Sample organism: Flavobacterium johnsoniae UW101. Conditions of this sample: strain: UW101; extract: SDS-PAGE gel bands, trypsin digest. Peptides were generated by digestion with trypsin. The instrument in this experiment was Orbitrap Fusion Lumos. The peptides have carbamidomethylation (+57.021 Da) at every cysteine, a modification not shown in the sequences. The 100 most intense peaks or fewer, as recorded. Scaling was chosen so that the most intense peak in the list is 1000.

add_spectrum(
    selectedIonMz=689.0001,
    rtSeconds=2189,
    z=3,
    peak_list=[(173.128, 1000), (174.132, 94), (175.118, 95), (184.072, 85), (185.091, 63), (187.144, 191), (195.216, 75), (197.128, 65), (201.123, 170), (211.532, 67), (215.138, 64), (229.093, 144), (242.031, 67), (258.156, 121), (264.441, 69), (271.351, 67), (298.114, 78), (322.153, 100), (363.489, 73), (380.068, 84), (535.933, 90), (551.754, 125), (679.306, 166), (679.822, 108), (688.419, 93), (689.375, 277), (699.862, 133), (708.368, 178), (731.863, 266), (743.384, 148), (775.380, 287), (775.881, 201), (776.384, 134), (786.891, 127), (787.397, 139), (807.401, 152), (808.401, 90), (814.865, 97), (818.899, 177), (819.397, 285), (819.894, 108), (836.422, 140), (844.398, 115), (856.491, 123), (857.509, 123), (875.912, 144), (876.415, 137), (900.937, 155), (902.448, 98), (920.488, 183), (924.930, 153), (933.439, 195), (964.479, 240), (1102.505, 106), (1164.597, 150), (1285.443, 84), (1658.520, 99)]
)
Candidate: SLNNSSGQDEIIKDIEM[Oxidation]R (very high, 99%)
Theoretical neutral mass: 2063.9793 Da
Share of listed intensity explained: 55%
Protein: Phage shock protein C, PspC (Fjoh_0196, A5FNI3)
Precursor neutral mass: 2063.978 Da
Residues whose order the peaks leave open: S1-L2, G7-I11, D14-E16
Peak labels: 173.128 is a(2); 174.132 is a(2) M+1; 175.118 is y(1); 201.123 is b(2); 258.156 is y(2)-CH4SO; 322.153 is y(2); 679.306 is y(5); 699.862 is y(12)-CH4SO++; 731.863 is y(12)++; 743.384 is y(13)-CH4SO++; 775.380 is y(13)++; 775.881 is y(13)++ M+1; 776.384 is y(13)++ M+2; 786.891 is y(14)-CH4SO++; 787.397 is y(14)-CH4SO++ M+1; 807.401 is y(6); 808.401 is y(6) M+1; 818.899 is y(14)++; 819.397 is y(14)++ M+1; 819.894 is y(14)++ M+2; 856.491 is y(7)-CH4SO; 875.912 is y(15)++; 876.415 is y(15)++ M+1; 920.488 is y(7)